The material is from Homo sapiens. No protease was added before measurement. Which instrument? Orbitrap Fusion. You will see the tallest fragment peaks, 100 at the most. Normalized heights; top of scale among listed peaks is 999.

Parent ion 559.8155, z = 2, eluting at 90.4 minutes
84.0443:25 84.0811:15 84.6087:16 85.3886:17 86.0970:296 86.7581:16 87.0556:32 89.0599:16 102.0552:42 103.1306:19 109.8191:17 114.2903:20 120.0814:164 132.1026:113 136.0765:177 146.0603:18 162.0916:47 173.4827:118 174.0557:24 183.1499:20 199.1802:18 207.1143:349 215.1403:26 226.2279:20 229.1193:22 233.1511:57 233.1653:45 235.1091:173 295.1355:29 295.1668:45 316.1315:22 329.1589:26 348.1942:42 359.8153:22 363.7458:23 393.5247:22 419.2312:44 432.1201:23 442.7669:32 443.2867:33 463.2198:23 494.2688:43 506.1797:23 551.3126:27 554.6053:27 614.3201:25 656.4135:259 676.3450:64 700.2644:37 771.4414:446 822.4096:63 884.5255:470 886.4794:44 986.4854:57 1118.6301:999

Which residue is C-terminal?
Leucine or isoleucine [L/I].

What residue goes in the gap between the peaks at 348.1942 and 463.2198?
The distance between the peaks is 115.0256, which fits the residue mass of aspartate (D), 115.0269.

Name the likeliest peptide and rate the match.
#1 SFLDGRPLTL (firm, 99%)

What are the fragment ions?
- 132.1026: y1
- 233.1511: y2
- 443.2867: y4
- 656.4135: y6
- 771.4414: y7
- 884.5255: y8
- 442.7669: y8 2+
- 235.1091: b2
- 348.1942: b3
- 463.2198: b4
- 676.3450: b6
- 886.4794: b8
- 494.2688: b9 2+
- 215.1403: y2-H2O
- 207.1143: a2
- 1118.6301: parent
- 229.1193: LD internal
- 329.1589: DGR internal
- 86.0970: Imm-L/I
- 120.0814: Imm-F

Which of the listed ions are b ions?
b2, b3, b4, b6, b8 and b9.

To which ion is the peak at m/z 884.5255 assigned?
The m/z 884.5255 peak is y8, meaning the last 8 residues (LDGRPLTL), charge 1+.